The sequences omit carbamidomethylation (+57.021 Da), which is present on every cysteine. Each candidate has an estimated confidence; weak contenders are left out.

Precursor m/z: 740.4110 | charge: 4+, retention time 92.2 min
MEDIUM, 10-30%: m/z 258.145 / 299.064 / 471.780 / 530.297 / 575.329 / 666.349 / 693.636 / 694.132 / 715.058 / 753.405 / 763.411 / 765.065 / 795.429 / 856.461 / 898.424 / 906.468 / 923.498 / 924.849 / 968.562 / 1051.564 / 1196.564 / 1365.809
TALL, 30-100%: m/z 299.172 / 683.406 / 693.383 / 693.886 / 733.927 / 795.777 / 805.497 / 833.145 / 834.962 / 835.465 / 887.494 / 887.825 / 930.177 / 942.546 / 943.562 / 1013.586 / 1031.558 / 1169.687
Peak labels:
| m/z | ion |
|---|---|
| 299.172 | b3 |
| 471.780 | y7++ |
| 575.329 | b5 |
| 683.406 | y12++ |
| 733.927 | y13++ |
| 795.429 | y21+++ |
| 805.497 | y6 |
| 833.145 | y22+++ |
| 834.962 | y15++ |
| 835.465 | y15++ iso1 |
| 887.494 | y23+++ |
| 887.825 | y23+++ iso1 |
| 930.177 | y24+++ |
| 942.546 | y7 |
| 1013.586 | y8 |
| 1169.687 | y10 |
| 1365.809 | y12 |
ID: GIQYLIERGFLSDTPVGVAHFILERK
Conf.: high, 90%
Modified residues: none
Chemical formula: C137H216N36O37
Monoisotopic mass: 2957.6127 Da
Error: +0.7 ppm

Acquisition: The sample comes from Homo sapiens. Sample details: strain: U2OS; treatment: hydroxyurea; time: 2 h; extract: His10-SUMO-2 conjugate purification (denaturing). The digest was prepared with trypsin. Fragment ions were generated by HCD.